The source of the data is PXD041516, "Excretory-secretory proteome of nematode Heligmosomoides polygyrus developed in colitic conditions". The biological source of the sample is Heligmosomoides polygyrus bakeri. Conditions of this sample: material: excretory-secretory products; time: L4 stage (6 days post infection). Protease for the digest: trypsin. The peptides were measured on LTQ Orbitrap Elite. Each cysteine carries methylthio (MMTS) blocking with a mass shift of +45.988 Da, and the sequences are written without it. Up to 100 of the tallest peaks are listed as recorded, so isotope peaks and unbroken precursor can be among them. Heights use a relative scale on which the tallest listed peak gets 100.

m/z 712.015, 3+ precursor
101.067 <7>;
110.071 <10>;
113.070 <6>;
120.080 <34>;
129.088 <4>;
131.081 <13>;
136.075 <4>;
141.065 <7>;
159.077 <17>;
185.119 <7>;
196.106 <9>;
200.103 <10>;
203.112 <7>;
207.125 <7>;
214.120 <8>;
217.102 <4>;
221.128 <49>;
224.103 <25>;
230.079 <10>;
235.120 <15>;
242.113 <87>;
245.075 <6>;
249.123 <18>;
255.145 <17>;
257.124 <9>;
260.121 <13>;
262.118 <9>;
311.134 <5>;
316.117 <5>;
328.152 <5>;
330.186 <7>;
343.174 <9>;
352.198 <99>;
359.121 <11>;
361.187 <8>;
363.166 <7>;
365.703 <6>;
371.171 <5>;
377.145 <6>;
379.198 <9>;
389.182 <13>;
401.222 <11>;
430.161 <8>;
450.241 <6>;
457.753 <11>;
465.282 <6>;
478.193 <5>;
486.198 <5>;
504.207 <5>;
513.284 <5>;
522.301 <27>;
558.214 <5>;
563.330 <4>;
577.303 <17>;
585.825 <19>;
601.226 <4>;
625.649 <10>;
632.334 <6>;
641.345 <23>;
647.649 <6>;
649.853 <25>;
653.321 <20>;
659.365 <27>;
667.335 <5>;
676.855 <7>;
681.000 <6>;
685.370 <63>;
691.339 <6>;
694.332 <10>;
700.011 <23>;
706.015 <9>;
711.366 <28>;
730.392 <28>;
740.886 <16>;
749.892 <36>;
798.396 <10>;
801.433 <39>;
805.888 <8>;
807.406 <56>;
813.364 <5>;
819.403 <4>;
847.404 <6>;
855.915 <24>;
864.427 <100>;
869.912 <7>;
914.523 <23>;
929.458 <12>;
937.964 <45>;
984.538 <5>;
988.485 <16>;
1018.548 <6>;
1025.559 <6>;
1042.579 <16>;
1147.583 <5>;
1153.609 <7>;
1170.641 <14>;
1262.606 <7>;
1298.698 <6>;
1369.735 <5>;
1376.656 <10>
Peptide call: GTTFNDEAQQQLAAHGLPHV
Certainty: 0.99
Mods: none
Chemical formula: C92H140N28O31
Calculated monoisotopic mass: 2133.0239 Da
Intensity explained: 73%
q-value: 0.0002
Cleavage: one end was not made by the enzyme
Ion assignments:
255.145  y2
352.198  y3
465.282  y4
522.301  y5
659.365  y6
330.186  y6^2
365.703  y7^2
801.433  y8
401.222  y8^2
914.523  y9
1042.579  y10
1170.641  y11
585.825  y11^2
1298.698  y12
649.853  y12^2
1369.735  y13
685.370  y13^2
749.892  y14^2
807.406  y15^2
864.427  y16^2
937.964  y17^2
988.485  y18^2
159.077  b2
260.121  b3
1025.559  y10-NH3
513.284  y10-NH3^2
1153.609  y11-NH3
641.345  y12-NH3^2
676.855  y13-NH3^2
740.886  y14-H2O^2
798.396  y15-H2O^2
855.915  y16-NH3^2
141.065  b2-H2O
242.113  b3-H2O
389.182  b4-H2O
504.207  b5-NH3
131.081  a2
706.015  parent-H2O^3
200.103  int AQ
207.125  int PH-CO
221.128  int TF-CO
230.079  int ND
235.120  int PH
245.075  int DE
249.123  int TF
257.124  int QQ
262.118  int FN
359.121  int NDE
363.166  int TFN
377.145  int FND
478.193  int TFND
110.071  H immonium
120.080  F immonium